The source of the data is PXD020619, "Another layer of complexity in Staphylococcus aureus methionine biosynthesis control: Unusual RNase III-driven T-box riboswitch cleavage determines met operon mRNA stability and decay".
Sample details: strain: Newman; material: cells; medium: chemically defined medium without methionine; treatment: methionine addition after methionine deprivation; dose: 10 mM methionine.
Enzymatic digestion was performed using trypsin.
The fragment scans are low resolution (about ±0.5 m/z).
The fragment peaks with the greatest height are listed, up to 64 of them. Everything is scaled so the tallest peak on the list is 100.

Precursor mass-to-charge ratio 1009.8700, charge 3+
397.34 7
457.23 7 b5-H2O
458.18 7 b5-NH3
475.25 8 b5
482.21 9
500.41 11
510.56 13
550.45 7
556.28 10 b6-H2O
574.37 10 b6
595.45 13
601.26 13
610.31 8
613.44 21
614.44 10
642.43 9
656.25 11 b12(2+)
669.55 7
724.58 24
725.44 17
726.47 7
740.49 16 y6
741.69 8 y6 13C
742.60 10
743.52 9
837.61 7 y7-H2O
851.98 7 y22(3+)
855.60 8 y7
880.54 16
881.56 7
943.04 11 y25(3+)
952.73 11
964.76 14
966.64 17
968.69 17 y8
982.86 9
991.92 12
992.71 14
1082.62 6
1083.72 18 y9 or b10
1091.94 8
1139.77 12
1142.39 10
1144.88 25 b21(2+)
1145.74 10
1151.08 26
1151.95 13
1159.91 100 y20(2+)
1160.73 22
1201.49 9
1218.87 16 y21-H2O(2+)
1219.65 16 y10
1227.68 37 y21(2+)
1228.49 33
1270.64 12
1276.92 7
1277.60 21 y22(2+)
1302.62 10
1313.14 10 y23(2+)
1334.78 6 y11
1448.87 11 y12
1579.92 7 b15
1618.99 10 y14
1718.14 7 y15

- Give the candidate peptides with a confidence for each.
    SNSDAVK(+8)PYINIVAVNDK(+8)DLDNK(+8)TYAK(+8) (secure, 99%)

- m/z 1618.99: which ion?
  m/z 1618.99: y14, the last 14 residues (AVNDKDLDNKTYAK), charge 1+.

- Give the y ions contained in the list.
  y6, y7, y8, y10, y11, y12, y14, y15, y20, y21, y22, y23 and y25.

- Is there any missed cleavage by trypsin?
  None present.

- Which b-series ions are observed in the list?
  b5, b6, b12, b15 and b21.